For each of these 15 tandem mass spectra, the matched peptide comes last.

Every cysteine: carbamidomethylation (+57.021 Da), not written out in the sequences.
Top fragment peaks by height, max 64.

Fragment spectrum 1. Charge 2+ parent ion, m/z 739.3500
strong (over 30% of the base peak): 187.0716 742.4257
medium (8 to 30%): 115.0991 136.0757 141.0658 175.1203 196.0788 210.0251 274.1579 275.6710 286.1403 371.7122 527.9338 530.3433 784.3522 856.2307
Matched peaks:
* 175.1203 = y1 +R
* 530.3433 = y4 +KVQ
* 742.4257 = y6 +PD
* 371.7122 = y6(2+)
* 187.0716 = b2 +GE
* 286.1403 = b3 +V
* 136.0757 = immonium Y
Ranking: {"GEVYDGDPDKVQR": "90%"}
Theoretical neutral mass: 1476.6845 Da | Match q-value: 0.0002 | Source protein: Mitochondrial import inner membrane translocase subunit TIM44 (Timm44, O35857) | Protein positions: 406-418 | Neutral mass: 1476.685 Da

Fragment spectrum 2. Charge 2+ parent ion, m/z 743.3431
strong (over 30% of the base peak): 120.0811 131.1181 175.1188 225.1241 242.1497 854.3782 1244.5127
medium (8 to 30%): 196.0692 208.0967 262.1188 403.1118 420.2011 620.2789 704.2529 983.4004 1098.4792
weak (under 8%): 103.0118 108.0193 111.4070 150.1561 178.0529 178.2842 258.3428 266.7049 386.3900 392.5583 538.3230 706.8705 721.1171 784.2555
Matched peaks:
* 175.1188 = y1 +R
* 420.2011 = y3 +MN
* 620.2789 = y5 +AE
* 854.3782 = y7 +SF
* 242.1497 = b2 +IQ
* 225.1241 = b2-NH3
* 262.1188 = int FN
* 120.0811 = immonium F
Ranking: {"IQFNESFAEMNR": "90%"}
Theoretical neutral mass: 1484.6718 Da | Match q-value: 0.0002 | Source protein: Cytochrome c oxidase subunit 4 isoform 1, mitochondrial (Cox4i1, P19783) | Protein positions: 84-95 | Neutral mass: 1484.672 Da

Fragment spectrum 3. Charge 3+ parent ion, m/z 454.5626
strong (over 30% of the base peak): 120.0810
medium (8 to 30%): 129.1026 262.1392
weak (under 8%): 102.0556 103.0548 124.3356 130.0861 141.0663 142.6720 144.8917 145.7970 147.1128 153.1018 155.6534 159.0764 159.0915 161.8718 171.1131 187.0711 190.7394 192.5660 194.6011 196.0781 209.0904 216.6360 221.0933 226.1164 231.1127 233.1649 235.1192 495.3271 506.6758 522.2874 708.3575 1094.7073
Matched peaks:
* 147.1128 = y1 +K
* 262.1392 = y2 +D
* 522.2874 = y4 +FI
* 708.3575 = y6 +GE
* 129.1026 = y1-H2O
* 130.0861 = y1-NH3
* 141.0663 = int AS-H2O
* 159.0764 = int AS
* 187.0711 = int GE
* 221.0933 = int YG
* 102.0556 = immonium E
* 120.0810 = immonium F
Ranking: {"KYGASFGEFIDK": "90%"}
Theoretical neutral mass: 1360.6663 Da | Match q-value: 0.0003 | Source protein: ATP synthase peripheral stalk subunit b, mitochondrial (Atp5pb, Q9CQQ7) | Protein positions: 115-126 | Neutral mass: 1360.666 Da

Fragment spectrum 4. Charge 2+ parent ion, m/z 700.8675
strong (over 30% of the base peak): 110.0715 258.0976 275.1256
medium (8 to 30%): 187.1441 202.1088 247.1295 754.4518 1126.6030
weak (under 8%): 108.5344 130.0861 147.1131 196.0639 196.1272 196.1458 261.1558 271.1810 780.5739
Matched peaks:
* 147.1131 = y1 +K
* 261.1558 = y3 +GG
* 1126.6030 = y11
* 275.1256 = b2 +HH
* 130.0861 = y1-NH3
* 247.1295 = a2
* 110.0715 = immonium H
Ranking: {"HHPSIQPTLEGGK": "90%"}
Theoretical neutral mass: 1399.7208 Da | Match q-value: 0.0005 | Source protein: Electron transfer flavoprotein-ubiquinone oxidoreductase, mitochondrial (Etfdh, Q921G7) | Protein positions: 344-356 | Neutral mass: 1399.720 Da

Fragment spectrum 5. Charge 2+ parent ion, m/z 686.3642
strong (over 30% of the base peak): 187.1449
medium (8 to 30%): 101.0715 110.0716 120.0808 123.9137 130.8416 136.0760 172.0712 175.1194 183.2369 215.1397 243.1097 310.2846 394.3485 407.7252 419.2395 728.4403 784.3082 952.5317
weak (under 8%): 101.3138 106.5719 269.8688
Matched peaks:
* 175.1194 = y1 +R
* 419.2395 = y3 +PF
* 172.0712 = b3 +GGG
* 243.1097 = b4 +A
* 728.4403 = y6-CH4SO
* 952.5317 = y8-CH4SO
* 110.0716 = immonium H
* 120.0808 = immonium F
Ranking: {"GGGAISHM[+15.9949]LLPFR": "90%"}
Theoretical neutral mass: 1370.7129 Da | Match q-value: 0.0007 | Source protein: Epimerase family protein SDR39U1 (Sdr39u1, Q5M8N4) | Protein positions: 164-176 | Neutral mass: 1370.714 Da

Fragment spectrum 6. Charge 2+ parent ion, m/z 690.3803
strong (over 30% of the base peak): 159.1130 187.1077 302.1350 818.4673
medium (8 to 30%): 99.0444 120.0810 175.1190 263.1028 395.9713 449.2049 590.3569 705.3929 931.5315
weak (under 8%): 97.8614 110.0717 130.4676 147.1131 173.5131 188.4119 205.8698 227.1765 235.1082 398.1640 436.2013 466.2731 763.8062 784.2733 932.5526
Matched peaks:
* 147.1131 = y1 +K
* 590.3569 = y5
* 705.3929 = y6 +D
* 818.4673 = y7 +L
* 466.2731 = y8(2+) +L
* 187.1077 = b2 +SV
* 302.1350 = b3 +D
* 449.2049 = b4 +F
* 159.1130 = a2
* 227.1765 = int LL
* 235.1082 = int DF-CO
* 263.1028 = int DF
* 120.0810 = immonium F
Ranking: {"SVDFLLDSSLRK": "99%"}
Theoretical neutral mass: 1378.7456 Da | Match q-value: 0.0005 | Source protein: Mitochondrial fission process protein 1 (Mtfp1, Q9CRB8) | Protein positions: 144-155 | Neutral mass: 1378.746 Da

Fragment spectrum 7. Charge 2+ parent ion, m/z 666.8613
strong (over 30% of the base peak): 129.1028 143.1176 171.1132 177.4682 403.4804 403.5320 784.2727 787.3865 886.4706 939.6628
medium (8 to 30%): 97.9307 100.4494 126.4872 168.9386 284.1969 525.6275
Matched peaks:
* 787.3865 = y7
* 886.4706 = y8 +V
* 171.1132 = b2 +AV
* 284.1969 = b3 +L
* 129.1028 = y1-H2O
* 143.1176 = a2
Ranking: {"AVLYVPGNDEKK": "90%"}
Theoretical neutral mass: 1331.7085 Da | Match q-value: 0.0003 | Source protein: Citramalyl-CoA lyase, mitochondrial (Clybl, Q8R4N0) | Protein positions: 45-56 | Neutral mass: 1331.708 Da

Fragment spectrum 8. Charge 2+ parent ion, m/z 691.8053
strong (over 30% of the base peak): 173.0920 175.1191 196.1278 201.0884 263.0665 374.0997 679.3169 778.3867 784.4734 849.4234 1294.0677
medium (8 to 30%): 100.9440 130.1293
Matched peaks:
* 175.1191 = y1 +R
* 679.3169 = y5
* 778.3867 = y6 +V
* 849.4234 = y7 +A
* 201.0884 = b2 +AE
* 173.0920 = a2
Ranking: {"AEM[+15.9949]DAAVESCKR": "90%"}
Theoretical neutral mass: 1381.5966 Da | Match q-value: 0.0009 | Source protein: Methylmalonate-semialdehyde/malonate-semialdehyde dehydrogenase [acylating], mitochondrial (Aldh6a1, Q9EQ20) | Protein positions: 77-88 | Neutral mass: 1381.596 Da

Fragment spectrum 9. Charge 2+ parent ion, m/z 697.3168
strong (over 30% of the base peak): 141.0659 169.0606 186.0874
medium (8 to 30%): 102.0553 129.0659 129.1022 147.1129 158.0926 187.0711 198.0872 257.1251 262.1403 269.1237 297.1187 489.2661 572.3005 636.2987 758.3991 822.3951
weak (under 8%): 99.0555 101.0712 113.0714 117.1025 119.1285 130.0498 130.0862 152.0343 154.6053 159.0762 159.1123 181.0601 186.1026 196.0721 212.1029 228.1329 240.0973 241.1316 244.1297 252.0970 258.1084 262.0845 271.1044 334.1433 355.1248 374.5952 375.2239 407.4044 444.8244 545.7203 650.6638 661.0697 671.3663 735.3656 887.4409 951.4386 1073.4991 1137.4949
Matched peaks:
* 147.1129 = y1 +K
* 262.1403 = y2 +D
* 375.2239 = y3 +L
* 489.2661 = y4 +N
* 636.2987 = y5 +M[+15.9949]
* 735.3656 = y6 +V
* 822.3951 = y7 +S
* 951.4386 = y8 +E
* 1137.4949 = y10 +GE
* 186.0874 = b2 +AN
* 257.1251 = b3 +A
* 129.1022 = y1-H2O
* 130.0862 = y1-NH3
* 244.1297 = y2-H2O
* 572.3005 = y5-CH4SO
* 758.3991 = y7-CH4SO
* 887.4409 = y8-CH4SO
* 169.0606 = b2-NH3
* 240.0973 = b3-NH3
* 297.1187 = b4-NH3
* 158.0926 = a2
* 101.0712 = int AG-CO
* 129.0659 = int AG
* 159.0762 = int GE-CO
* 187.0711 = int GE
* 228.1329 = int NL
* 258.1084 = int AGE
* 262.0845 = int M[+15.9949]N
* 334.1433 = int SVM[+15.9949]
* 102.0553 = immonium E
Ranking: {"ANAGEESVM[+15.9949]NLDK": "99%"}
Theoretical neutral mass: 1392.6191 Da | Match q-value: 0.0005 | Source protein: Succinate dehydrogenase [ubiquinone] flavoprotein subunit, mitochondrial (Sdha, Q8K2B3) | Protein positions: 486-498 | Neutral mass: 1392.619 Da

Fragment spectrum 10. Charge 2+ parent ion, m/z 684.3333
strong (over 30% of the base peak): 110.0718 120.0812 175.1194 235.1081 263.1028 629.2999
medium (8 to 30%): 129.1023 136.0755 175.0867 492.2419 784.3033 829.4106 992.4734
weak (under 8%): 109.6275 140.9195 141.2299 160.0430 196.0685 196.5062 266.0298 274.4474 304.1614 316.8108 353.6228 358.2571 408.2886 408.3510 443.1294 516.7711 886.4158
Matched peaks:
* 175.1194 = y1 +R
* 304.1614 = y2 +E
* 492.2419 = y4 +ST
* 629.2999 = y5 +H
* 829.4106 = y7 +SL
* 992.4734 = y8 +Y
* 263.1028 = b2 +DF
* 235.1081 = a2
* 110.0718 = immonium H
* 120.0812 = immonium F
* 136.0755 = immonium Y
Ranking: {"DFIYSLHSTER": "99%"}
Theoretical neutral mass: 1366.6517 Da | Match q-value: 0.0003 | Source protein: Transmembrane protein 65 (Tmem65, Q4VAE3) | Protein positions: 68-78 | Neutral mass: 1366.652 Da

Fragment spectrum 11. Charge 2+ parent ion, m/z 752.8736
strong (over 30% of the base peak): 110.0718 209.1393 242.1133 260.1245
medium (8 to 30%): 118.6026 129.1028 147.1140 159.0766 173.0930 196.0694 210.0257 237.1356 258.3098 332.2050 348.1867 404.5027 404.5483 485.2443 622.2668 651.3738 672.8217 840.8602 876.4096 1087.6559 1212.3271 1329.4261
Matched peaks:
* 147.1140 = y1 +K
* 348.1867 = y4 +GSG
* 485.2443 = y5 +H
* 876.4096 = y8 +VYE
* 159.0766 = b2 +SA
* 260.1245 = b3 +T
* 129.1028 = y1-H2O
* 242.1133 = b3-H2O
* 173.0930 = int AT
* 110.0718 = immonium H
Ranking: {"SATAQAVVYEHGSGK": "90%"}
Theoretical neutral mass: 1503.7318 Da | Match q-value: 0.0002 | Source protein: Small ribosomal subunit protein uS9m (Mrps9, Q9D7N3) | Protein positions: 272-286 | Neutral mass: 1503.733 Da

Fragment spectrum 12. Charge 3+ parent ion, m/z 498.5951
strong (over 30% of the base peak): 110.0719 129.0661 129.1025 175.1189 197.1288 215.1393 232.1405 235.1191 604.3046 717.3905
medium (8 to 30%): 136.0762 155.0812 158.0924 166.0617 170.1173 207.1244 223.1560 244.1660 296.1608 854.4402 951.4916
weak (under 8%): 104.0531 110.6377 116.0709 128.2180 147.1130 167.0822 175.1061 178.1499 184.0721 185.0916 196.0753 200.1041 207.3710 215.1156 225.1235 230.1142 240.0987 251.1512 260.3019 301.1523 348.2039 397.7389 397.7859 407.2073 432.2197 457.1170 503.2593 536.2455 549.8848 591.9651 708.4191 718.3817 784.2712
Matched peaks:
* 175.1189 = y1 +R
* 232.1405 = y2 +G
* 432.2197 = y4 +AE
* 503.2593 = y5 +A
* 604.3046 = y6 +T
* 717.3905 = y7 +I
* 854.4402 = y8 +H
* 951.4916 = y9 +P
* 158.0924 = y1-NH3
* 215.1156 = y2-NH3
* 225.1235 = b2-H2O
* 296.1608 = b3-H2O
* 215.1393 = a2
* 129.0661 = int AG
* 200.1041 = int AGA
* 207.1244 = int PH-CO
* 223.1560 = int HI-CO
* 230.1142 = int GAT
* 235.1191 = int PH
* 251.1512 = int HI
* 301.1523 = int AGAT
* 348.2039 = int PHI
* 110.0719 = immonium H
Ranking: {"EIAGATPHITAAEGR": "99%"}
Theoretical neutral mass: 1492.7634 Da | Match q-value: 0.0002 | Source protein: MICOS complex subunit Mic60 (Immt, Q8CAQ8) | Protein positions: 315-329 | Neutral mass: 1492.763 Da

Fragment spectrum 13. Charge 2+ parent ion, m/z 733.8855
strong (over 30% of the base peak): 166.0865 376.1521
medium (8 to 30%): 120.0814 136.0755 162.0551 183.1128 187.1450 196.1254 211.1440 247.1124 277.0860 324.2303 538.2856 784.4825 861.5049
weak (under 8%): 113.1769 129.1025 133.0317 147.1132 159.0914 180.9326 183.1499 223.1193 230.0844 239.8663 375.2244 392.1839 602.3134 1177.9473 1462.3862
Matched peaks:
* 147.1132 = y1 +K
* 375.2244 = y3 +DL
* 538.2856 = y4 +Y
* 861.5049 = y7 +PLI
* 247.1124 = b2 +VM[+15.9949]
* 376.1521 = b3 +E
* 129.1025 = y1-H2O
* 602.3134 = y10-NH3(2+)
* 183.1128 = b2-CH4SO
* 324.2303 = int PLI
* 392.1839 = int IYD
* 136.0755 = immonium Y
Ranking: {"VM[+15.9949]EVMPLIYDLK": "99%"}
Theoretical neutral mass: 1465.7561 Da | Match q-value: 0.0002 | Source protein: Pyruvate dehydrogenase phosphatase regulatory subunit, mitochondrial (Pdpr, Q7TSQ8) | Protein positions: 433-444 | Neutral mass: 1465.756 Da

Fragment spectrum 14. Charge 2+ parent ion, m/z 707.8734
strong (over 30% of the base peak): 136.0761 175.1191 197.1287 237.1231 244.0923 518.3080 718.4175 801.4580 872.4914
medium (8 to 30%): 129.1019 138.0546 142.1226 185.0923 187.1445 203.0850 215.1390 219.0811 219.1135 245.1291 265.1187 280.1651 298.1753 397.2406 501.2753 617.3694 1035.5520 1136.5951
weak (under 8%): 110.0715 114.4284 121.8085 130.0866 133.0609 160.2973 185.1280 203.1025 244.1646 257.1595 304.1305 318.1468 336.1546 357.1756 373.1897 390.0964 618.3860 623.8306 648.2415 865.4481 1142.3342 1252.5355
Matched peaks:
* 175.1191 = y1 +R
* 518.3080 = y4 +PFV
* 617.3694 = y5 +V
* 718.4175 = y6 +T
* 865.4481 = y7 +M[+15.9949]
* 215.1390 = b2 +LT
* 257.1595 = y2-NH3
* 501.2753 = y4-NH3
* 801.4580 = y7-CH4SO
* 872.4914 = y8-CH4SO
* 1035.5520 = y9-CH4SO
* 197.1287 = b2-H2O
* 298.1753 = b3-H2O
* 187.1445 = a2
* 185.0923 = int TT-H2O
* 203.1025 = int TT
* 237.1231 = int TY-CO
* 245.1291 = int PF
* 265.1187 = int TY
* 336.1546 = int TYA
* 136.0761 = immonium Y
Ranking: {"LTTYAM[+15.9949]TVPFVR": "99%"}
Theoretical neutral mass: 1413.7326 Da | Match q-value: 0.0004 | Source protein: Trifunctional enzyme subunit alpha, mitochondrial (Hadha, Q8BMS1) | Protein positions: 268-279 | Neutral mass: 1413.732 Da

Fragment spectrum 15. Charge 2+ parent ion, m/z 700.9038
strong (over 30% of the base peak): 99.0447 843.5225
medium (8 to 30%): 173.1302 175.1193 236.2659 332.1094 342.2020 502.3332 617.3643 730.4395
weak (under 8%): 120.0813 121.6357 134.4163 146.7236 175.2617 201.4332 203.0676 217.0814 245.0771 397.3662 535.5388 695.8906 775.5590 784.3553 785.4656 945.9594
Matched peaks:
* 175.1193 = y1 +R
* 502.3332 = y4 +ILT
* 617.3643 = y5 +D
* 730.4395 = y6 +I
* 843.5225 = y7 +L
* 173.1302 = a2
* 332.1094 = int SDE
* 342.2020 = int LID
Ranking: {"LSDEILIDILTR": "90%"}
Theoretical neutral mass: 1399.7922 Da | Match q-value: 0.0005 | Source protein: Hexokinase-1 (Hk1, P17710) | Protein positions: 87-98 | Neutral mass: 1399.793 Da

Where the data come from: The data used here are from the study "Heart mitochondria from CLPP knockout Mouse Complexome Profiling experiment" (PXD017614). Sample: Mus musculus. Protease: trypsin. Instrument of acquisition: Q Exactive. The peak lists were processed by MaxQuant, which moves fragments of known charge to their 1+ m/z.